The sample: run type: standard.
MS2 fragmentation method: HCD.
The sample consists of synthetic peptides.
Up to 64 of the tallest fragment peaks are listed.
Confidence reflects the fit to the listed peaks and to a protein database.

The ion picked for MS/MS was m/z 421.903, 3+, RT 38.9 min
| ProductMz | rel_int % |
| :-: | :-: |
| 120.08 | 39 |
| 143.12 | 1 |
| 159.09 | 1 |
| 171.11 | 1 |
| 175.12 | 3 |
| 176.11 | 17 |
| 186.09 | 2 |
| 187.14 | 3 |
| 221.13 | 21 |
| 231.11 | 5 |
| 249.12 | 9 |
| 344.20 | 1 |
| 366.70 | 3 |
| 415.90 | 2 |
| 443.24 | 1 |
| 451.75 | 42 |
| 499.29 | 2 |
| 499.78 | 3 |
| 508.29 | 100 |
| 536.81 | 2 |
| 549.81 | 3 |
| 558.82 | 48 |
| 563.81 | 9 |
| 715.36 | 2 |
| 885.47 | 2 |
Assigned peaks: Imm-F = 120.08 | int LG-CO = 143.12 | Imm-W = 159.09 | int LG = 171.11 | y1 = 175.12 | a2 = 221.13 | b2-H2O = 231.11 | b2 = 249.12 | b3-H2O = 344.20 | y6++ = 366.70 | parent-H2O+++ = 415.90 | y8-NH3++ = 443.24 | y8++ = 451.75 | y9-H2O++ = 499.29 | y9-NH3++ = 499.78 | y9++ = 508.29 | y10-H2O++ = 549.81 | y10++ = 558.82 | y6-NH3 = 715.36 | y8-NH3 = 885.47
Putative peptide: FTLGLGSRAWR
Match confidence: confident, 99%
Modifications: none | Molecular formula: C58H90N18O14 | Theoretical neutral mass: 1262.6884 Da | Cleavages seen: 5 of 10 | Residues whose order the peaks leave open: G4-L5, G6-W10